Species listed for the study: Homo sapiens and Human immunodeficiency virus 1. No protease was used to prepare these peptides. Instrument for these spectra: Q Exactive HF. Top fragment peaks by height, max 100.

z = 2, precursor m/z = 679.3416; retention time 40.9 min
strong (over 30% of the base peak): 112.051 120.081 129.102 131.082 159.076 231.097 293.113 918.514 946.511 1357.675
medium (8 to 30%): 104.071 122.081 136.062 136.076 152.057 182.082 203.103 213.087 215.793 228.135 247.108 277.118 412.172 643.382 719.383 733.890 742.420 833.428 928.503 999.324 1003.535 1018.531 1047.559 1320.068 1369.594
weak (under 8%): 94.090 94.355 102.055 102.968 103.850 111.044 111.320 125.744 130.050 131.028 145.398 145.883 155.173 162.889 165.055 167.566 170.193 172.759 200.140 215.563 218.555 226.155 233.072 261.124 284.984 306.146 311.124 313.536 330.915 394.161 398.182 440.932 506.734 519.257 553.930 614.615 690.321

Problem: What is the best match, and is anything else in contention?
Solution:
  SAFERKNITEY (prob. 0.99)

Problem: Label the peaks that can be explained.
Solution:
y1 182.08
y2 311.12
y3 412.17
b2 159.08
b3 306.15
b6 719.38
b7 833.43
b8 946.51
b9 1047.56
y2-H2O 293.11
y3-H2O 394.16
b8-H2O 928.50
a2 131.08
a8 918.51
precursor 1357.68
imm(E) 102.06
imm(F) 120.08
imm(Y) 136.08

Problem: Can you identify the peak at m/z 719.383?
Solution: Assignment for m/z 719.383: b6, i.e. the first 6 residues (SAFERK), charge 1+.

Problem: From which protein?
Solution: ATP-dependent DNA helicase Q1 (RECQL, P46063, Homo sapiens), residues 482 to 492.